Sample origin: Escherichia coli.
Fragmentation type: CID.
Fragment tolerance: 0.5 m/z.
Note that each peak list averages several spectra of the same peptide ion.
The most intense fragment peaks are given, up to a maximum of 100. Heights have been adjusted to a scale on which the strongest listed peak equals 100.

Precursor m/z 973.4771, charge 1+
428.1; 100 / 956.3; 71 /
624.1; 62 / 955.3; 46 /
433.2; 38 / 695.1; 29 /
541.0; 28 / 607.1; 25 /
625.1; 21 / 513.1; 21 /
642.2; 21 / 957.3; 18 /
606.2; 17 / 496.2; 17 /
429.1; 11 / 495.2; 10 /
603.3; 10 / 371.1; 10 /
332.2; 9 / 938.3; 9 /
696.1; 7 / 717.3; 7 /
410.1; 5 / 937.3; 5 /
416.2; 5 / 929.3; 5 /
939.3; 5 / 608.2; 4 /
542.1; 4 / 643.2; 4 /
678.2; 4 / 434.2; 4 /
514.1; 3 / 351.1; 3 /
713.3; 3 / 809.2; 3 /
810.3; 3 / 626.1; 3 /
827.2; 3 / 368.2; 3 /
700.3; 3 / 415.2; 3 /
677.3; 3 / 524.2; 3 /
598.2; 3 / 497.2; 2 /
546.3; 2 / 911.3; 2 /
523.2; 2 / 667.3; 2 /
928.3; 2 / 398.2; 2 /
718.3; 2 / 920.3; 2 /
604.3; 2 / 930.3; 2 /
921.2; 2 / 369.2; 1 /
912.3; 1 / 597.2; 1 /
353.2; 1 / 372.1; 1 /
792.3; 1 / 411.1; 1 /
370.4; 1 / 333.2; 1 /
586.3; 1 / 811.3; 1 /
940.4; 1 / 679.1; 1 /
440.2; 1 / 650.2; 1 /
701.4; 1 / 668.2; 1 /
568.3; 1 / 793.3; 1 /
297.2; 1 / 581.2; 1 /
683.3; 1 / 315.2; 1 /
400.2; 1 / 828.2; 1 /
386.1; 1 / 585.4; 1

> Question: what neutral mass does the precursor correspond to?
972.470 Da, where the mass equals 1 times (m/z − 1.00728).

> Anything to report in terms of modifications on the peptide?
Yes. Reportable: cyclised carbamidomethylation on C1.

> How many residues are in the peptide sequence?
Residues: 9.

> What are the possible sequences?
C[Pyro-carbamidomethyl]INGITANK (99%)

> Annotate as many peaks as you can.
y3 (332.2), b3 (371.1), b3 iso1 (372.1), b4-H2O (410.1), b4 (428.1), b4 iso1 (429.1), y4 (433.2), y4 iso1 (434.2), b5-H2O (523.2), y5 (546.3), y6 (603.3), y6 iso1 (604.3), b6-H2O (624.1), b6-H2O iso1 (625.1), b6 (642.2), b6 iso1 (643.2), parent-H2O (955.3)